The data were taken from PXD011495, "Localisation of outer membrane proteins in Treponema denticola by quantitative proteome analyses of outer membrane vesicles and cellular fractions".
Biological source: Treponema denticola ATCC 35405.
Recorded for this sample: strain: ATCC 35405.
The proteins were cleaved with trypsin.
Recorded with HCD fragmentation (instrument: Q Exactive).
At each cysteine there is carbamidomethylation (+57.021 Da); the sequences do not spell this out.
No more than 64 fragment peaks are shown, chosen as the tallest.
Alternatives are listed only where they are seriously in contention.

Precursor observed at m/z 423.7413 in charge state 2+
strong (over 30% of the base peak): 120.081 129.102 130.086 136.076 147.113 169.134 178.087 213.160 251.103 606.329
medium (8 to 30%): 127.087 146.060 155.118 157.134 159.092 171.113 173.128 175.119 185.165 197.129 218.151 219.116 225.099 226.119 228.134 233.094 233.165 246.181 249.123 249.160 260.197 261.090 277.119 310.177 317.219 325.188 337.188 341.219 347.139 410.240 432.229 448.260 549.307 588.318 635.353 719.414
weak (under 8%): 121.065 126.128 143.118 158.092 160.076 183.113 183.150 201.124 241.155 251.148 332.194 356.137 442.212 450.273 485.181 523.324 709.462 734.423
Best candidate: (+26.02)-TLGTMGLK
Probability: 0.85
Competing matches: none of these, probability 0.15
Mass error: -0.0 ppm
Matched intensity: 39%
Bond coverage: 7 of 7
Protein match: Small ribosomal subunit protein uS11 (rpsK, Q73PK9)
Residues: 96-103
Species: Treponema denticola
Neutral mass: 845.468 Da
Order not fixed by the main ion series: none
Assigned peaks: y1-H2O (129.102); y1-NH3 (130.086); y1 (147.113); a2 (213.160); b2 (241.155); y2 (260.197); y3 (317.219); internal GTMG (347.139); y4 (448.260); y5 (549.307); y6-H2O (588.318); y6 (606.329); y7 (719.414)